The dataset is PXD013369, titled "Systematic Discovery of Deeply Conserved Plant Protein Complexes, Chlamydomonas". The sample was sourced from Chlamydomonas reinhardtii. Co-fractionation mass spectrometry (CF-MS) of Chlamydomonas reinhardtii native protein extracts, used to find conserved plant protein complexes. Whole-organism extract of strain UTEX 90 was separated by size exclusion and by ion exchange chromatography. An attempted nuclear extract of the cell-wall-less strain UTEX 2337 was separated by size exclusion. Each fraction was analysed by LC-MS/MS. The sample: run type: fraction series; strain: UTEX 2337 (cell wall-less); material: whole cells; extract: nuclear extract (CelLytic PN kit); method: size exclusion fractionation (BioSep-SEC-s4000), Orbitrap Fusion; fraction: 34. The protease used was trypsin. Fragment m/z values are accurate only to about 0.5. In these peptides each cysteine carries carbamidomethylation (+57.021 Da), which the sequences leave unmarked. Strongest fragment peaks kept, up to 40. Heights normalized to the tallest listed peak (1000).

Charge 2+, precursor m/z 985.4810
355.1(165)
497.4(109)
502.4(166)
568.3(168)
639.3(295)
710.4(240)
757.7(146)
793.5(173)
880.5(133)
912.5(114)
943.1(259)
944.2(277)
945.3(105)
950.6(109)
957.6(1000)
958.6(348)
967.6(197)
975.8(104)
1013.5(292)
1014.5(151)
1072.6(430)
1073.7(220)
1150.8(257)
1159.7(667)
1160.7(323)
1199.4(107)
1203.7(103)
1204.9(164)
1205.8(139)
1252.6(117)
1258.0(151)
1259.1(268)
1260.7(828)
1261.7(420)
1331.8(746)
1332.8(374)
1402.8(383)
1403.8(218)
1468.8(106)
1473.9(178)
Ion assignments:
y4: 502.4
y8: 957.6
y9: 1072.6
y10: 1159.7
y11: 1260.7
y12: 1331.8
y13: 1402.8
y14: 1473.9
b6: 497.4
b7: 568.3
b8: 639.3
b9: 710.4
b12: 1013.5
b16: 1468.8
b10-H2O: 793.5
b11-H2O: 880.5
y8 M+1: 958.6
b12 M+1: 1014.5
y9 M+1: 1073.7
y10 M+1: 1160.7
y11 M+1: 1261.7
y12 M+1: 1332.8
y13 M+1: 1403.8
Peptide matches:
1. APAADAAAATSDPQMVEVVR - 90%
Mods: none | Elemental formula: C82H136N24O30S | Monoisotopic mass: 1968.9575 Da | Error: -5.1 ppm | Backbone bonds with an ion: 8 of 19 | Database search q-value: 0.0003 | Organism: Chlamydomonas reinhardtii | Observed mass: 1968.947 Da